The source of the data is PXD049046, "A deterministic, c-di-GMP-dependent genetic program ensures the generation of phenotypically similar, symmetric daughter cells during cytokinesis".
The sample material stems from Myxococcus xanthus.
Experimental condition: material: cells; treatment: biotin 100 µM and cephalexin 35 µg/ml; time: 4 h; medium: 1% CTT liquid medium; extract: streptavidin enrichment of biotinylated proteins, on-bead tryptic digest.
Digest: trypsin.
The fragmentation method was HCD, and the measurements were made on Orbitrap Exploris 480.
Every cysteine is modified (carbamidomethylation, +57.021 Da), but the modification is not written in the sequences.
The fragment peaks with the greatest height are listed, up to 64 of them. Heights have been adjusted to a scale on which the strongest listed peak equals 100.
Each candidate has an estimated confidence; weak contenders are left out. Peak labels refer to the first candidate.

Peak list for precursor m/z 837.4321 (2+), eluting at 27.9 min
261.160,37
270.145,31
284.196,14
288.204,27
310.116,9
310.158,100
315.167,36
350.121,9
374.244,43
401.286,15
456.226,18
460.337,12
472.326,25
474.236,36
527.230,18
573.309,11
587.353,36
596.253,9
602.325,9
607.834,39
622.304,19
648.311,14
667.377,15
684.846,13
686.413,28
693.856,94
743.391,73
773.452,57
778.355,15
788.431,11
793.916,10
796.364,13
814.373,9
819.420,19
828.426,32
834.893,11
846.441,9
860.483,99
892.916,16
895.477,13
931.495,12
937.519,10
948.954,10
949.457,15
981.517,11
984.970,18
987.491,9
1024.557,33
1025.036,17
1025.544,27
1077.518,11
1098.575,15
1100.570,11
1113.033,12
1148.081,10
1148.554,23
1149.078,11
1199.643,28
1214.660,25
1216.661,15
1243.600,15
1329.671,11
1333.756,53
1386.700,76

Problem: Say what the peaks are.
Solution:
288.204 → y2 +LR
401.286 → y3 +L
472.326 → y4 +A
587.353 → y5 +D
686.413 → y6 +V
773.452 → y7 +S
860.483 → y8 +S
1214.660 → y9 +K(bio)
607.834 → y9(2+)
1329.671 → y10 +D
1386.700 → y11 +G
693.856 → y11(2+)
743.391 → y12(2+) +V
793.916 → y13(2+) +T
814.373 → b6
684.846 → y11-H2O(2+)
270.145 → b3-H2O
796.364 → b6-H2O
828.426 → parent-H2O(2+)
527.230 → int GDK(bio)

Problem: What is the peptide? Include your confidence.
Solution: STVGDK(bio)SSVDALLR, 0.90

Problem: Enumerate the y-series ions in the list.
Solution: y2, y3, y4, y5, y6, y7, y8, y9, y10, y11, y12 and y13.

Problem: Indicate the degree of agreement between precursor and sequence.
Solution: The m/z calculates to 837.4300, so the error is +2.5 ppm.

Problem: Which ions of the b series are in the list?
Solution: b6.

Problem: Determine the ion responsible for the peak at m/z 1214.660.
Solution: Identity of m/z 1214.660: y9 - the last 9 residues (KSSVDALLR), charge 1+.